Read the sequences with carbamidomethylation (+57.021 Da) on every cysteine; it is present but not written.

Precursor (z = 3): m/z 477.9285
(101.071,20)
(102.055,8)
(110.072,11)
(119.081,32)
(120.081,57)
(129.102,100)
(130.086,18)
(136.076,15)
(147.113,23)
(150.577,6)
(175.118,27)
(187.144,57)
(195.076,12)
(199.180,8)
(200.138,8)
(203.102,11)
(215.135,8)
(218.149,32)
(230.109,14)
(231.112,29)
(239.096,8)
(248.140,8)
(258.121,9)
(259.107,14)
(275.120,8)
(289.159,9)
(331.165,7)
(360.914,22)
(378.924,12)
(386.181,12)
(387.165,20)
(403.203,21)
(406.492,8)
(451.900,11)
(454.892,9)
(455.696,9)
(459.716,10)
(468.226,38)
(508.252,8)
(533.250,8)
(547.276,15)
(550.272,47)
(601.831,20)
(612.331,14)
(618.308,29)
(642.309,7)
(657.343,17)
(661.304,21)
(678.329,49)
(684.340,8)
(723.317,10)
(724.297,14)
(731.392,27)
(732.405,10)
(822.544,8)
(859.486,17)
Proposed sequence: TQTEIKIAEAEAK
Chance of being right: 0.99
Modifications: none
Error: +1.4 ppm
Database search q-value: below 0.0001
Organism: Bacillus atrophaeus
Precursor neutral mass: 1430.764 Da
Stretches of unproven order: T1-Q2, E4-I5, E9-E11
Annotated peaks: 147.113 [y1], 218.149 [y2], 547.276 [y5], 618.308 [y6], 731.392 [y7], 859.486 [y8], 601.831 [y11 2+], 230.109 [b2], 331.165 [b3], 129.102 [y1-H2O], 130.086 [y1-NH3], 200.138 [y2-H2O], 657.343 [y12-NH3 2+], 101.071 [Q immonium], 102.055 [E immonium]

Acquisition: The sample is from Bacillus atrophaeus ATCC 9372. Recorded for this sample: strain: ATCC 9372; material: spores; extract: SDS-PAGE single band, trypsin digest. Proteins were proteolysed with trypsin. The instrument was Q Exactive HF.